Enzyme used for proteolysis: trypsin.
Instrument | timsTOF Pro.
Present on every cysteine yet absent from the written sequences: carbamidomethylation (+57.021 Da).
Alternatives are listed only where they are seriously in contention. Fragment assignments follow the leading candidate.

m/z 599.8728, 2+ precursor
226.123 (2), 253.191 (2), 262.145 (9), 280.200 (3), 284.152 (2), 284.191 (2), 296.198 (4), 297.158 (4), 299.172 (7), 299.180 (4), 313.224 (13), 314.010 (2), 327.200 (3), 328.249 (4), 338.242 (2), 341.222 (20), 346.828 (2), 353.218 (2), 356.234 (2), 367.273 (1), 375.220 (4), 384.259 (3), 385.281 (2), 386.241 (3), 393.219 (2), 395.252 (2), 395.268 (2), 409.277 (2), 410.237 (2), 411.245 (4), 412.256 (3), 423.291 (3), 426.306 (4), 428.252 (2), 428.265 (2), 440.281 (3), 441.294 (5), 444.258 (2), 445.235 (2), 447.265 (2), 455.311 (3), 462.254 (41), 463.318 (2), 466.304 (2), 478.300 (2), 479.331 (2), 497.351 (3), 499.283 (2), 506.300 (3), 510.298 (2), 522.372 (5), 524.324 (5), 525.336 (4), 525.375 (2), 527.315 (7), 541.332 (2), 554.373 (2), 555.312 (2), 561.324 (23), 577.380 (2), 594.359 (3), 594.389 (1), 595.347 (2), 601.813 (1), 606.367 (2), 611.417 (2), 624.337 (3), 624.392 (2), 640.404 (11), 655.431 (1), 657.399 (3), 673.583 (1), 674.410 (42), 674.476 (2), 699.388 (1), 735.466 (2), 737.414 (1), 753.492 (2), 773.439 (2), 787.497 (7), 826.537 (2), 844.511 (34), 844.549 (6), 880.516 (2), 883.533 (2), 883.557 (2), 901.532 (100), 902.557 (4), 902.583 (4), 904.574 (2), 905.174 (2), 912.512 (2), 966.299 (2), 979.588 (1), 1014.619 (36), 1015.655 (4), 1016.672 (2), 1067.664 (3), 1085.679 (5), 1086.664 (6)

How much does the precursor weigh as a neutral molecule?
1197.731 Da, i.e. (m/z − 1.00728) × 2.

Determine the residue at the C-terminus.
Lysine (K).

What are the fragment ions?
262.145: y2 +DK, 375.220: y3 +L, 462.254: y4 +S, 561.324: y5 +V, 674.410: y6 +L, 787.497: y7 +I, 844.511: y8 +G, 901.532: y9 +G, 1014.619: y10 +L, 412.256: b5, 525.336: b6 +I, 445.235: y4-NH3, 883.533: y9-H2O, 280.200: b3-H2O, 384.259: a5, 299.172: internal ALGG

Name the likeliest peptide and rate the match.
1) LALGGILVSLDK [confident, 99%]

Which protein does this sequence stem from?
Sex hormone-binding globulin (shbg, A0A1S3N6W1, Salmo salar), residues 169 to 180; number of other genes with the same peptide: 1.

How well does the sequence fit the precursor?
Compared with the calculated m/z (599.8739), the error amounts to -1.9 ppm.

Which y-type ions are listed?
y2, y3, y4, y5, y6, y7, y8, y9 and y10.